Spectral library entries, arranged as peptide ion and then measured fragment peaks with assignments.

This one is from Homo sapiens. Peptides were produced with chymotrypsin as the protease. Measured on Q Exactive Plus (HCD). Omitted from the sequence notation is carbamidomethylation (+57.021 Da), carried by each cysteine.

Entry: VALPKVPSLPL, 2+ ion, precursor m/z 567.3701
102.055 3
104.053 1
110.072 5
120.081 13
129.102 10
132.102 2 y1
133.087 2
136.076 5
143.118 7 a2
150.058 1
165.055 2
166.087 5
171.113 18 b2
173.129 2 int. SL-CO
182.081 2
183.150 3
187.144 2
188.071 3
197.129 1 int. VP
200.140 2
201.123 2 int. SL
210.026 2
211.144 2 y2-H2O
215.139 1
226.155 7 int. PK
229.118 1
229.155 100 y2
239.175 3
273.179 2
277.119 1
284.197 3 b3
298.178 2 int. PSL
325.224 3 int. PKV
342.239 2 y3
381.249 2 b4
397.245 1 int. VPSL
425.773 1 y8^2
438.305 2 int. LPKV
467.182 2
523.324 6
525.338 2
526.325 6 y5
535.320 1
553.334 4
594.400 5
604.381 5
608.413 7 b6
622.393 35 int. PKVPSL
636.405 1
719.434 1
735.479 7 y7-H2O
792.498 3 b8
806.507 3
849.412 4
850.402 2
850.536 8 y8
851.550 4
877.590 3 a9
887.565 1 b9-H2O
905.582 9 b9
948.479 2
992.514 2
1019.503 2
1020.510 2
P(correct): 0.99

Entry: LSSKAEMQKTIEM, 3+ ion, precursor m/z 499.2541
101.071 7 immonium Q
102.055 16 immonium E
104.053 58 immonium M
110.071 8
118.086 7
127.086 8
129.102 100
133.032 42
136.075 12
150.058 96 y1
155.117 15
167.081 12
173.128 36 a2
182.081 10
183.112 7 b2-H2O
187.144 21 int. TI-CO
195.112 10
198.123 7 int. SK-H2O
200.139 8 int. KA
201.123 23 b2
210.025 34
212.020 12
213.086 11
215.138 15 int. TI
216.133 21 int. SK
240.133 9
243.079 7
243.134 10 int. IE
261.090 51 y2-H2O
279.100 11 y2
356.224 11
374.203 9 int. SSKA
449.748 7
471.267 9
472.274 11 int. KTIE
496.245 7
503.246 9
521.771 9
523.288 13
530.283 8
538.789 10
543.783 16 b10-H2O^2
552.789 15 b10^2
603.317 10 y5-H2O
604.803 9 y10^2
616.335 11 b6
617.314 16
621.327 13 y5
622.352 7
634.285 6
648.321 11 y11^2
682.825 8 y12-H2O^2
683.328 11 y12-NH3^2
691.833 27 y12^2
731.373 10 y6-H2O
747.372 9 b7
749.382 8 y6
762.340 10
785.410 8
875.423 12 b8
880.418 8 y7
892.445 6
1009.468 7 y8
1080.502 10 y9
P(correct): 0.99

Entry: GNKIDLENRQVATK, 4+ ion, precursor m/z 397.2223
102.055 31 immonium E
110.071 23
120.081 56
127.050 11
127.087 12
129.102 100 y1-H2O
130.086 23 y1-NH3
136.076 5
147.113 33 y1
155.045 8 b2-NH3
166.061 8
166.086 10
175.089 14
181.108 14
192.077 14
193.131 11
201.123 12 y4-NH3^2
203.085 6
209.104 40
219.149 14
226.118 12
230.149 8 y2-H2O
248.160 24 y2
257.197 6
261.176 19
276.101 5
280.140 15
283.139 14 b3-NH3
294.180 13
300.167 9 b3
307.186 8
316.692 6
319.197 18 y3
357.212 6 int. KID
373.527 28
400.230 7
408.737 44 y7^2
413.250 9 b4
422.276 12
455.738 10
464.253 26 y8-H2O^2
473.258 48 y8^2
486.252 8
491.254 17
498.278 5 int. NRQV
511.251 21 b5-NH3
517.252 6
521.345 5
521.770 10
528.276 25 b5
529.287 9
529.798 22 y9^2
540.222 10
547.309 8
569.316 8
587.315 17 y10^2
627.322 6
643.858 16 y11^2
669.268 6
670.361 7
698.359 7
779.428 9
799.402 5
834.438 6
P(correct): 0.99

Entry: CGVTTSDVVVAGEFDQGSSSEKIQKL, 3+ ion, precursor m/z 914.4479
120.081 9 immonium F
127.050 18
129.102 22
133.043 16 a1
138.055 6
190.065 9 a2
201.124 7 int. VT
204.087 5
218.059 77 b2
229.155 7
240.135 10
260.197 21 y2
289.133 40 a3
302.134 5 int. SDV
317.128 100 b3
370.245 8 y3-H2O
371.228 7 y3-NH3
388.256 10 y3
400.165 15 b4-H2O
401.203 7 int. SDVV
403.185 5 int. TSDV
405.163 7 int. TTSD
418.176 14 b4
483.200 6
486.222 6
501.211 6 b5-H2O
501.336 7 y4
502.249 6
504.230 10
585.289 7
603.297 11
629.435 9 y5
702.370 6
721.281 8 b7
802.331 7
820.351 8 b8
826.911 14 y15^2
845.511 5 y7
860.423 5
862.426 20 y16^2
882.959 6
908.439 8 precursor-H2O^3
911.964 21 y17^2
919.417 10 b9
932.566 7
961.496 19 y18^2
1007.504 7
1011.034 9 y19^2
1068.545 11 y20^2
1076.596 15 y10
1112.062 24 y21^2
1162.585 25 y22^2
1187.636 7 y11-NH3
1188.610 5
1204.633 17
1213.113 54 y23^2
1214.094 17
1262.653 7 y24^2
1291.652 6
1319.677 10 y12
1466.740 11 y13
1652.813 21 y15
1723.853 20 y16
1822.918 11 y17
P(correct): 0.99

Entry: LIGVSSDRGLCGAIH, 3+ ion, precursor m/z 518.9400
101.072 5
102.055 5
110.072 40 immonium H
120.081 19
129.102 30 int. GV-CO
130.050 4
132.102 4
133.086 3
136.076 7
143.118 3 int. IG-CO
147.076 4
156.077 100 y1
157.097 3 int. GV
159.092 3
166.086 12
167.055 5
171.113 2 int. IG
173.128 6
182.081 3
187.144 5
188.070 5
199.108 2
199.180 76 a2
201.124 6
205.097 6
210.025 5
227.175 14 b2
240.134 4
253.118 3
262.118 4
269.161 13 y2
284.197 7 b3
299.061 19
315.167 3
344.977 3
359.029 2
397.218 3 y4
415.036 4
442.230 3 y8^2
452.588 3
459.281 4
543.261 2 y10^2
564.302 3
586.776 15 y11^2
636.309 3 y12^2
647.836 3
655.817 3 y13-H2O^2
656.315 4 y13-NH3^2
664.822 61 y13^2
678.382 4
721.362 8 y14^2
904.391 3
932.416 2
989.473 6
990.463 2
1017.478 4
1018.469 3
1032.479 4
1060.482 14
1145.573 20
1172.537 2 y11
1173.568 27
1286.624 3
1287.645 2
P(correct): 0.99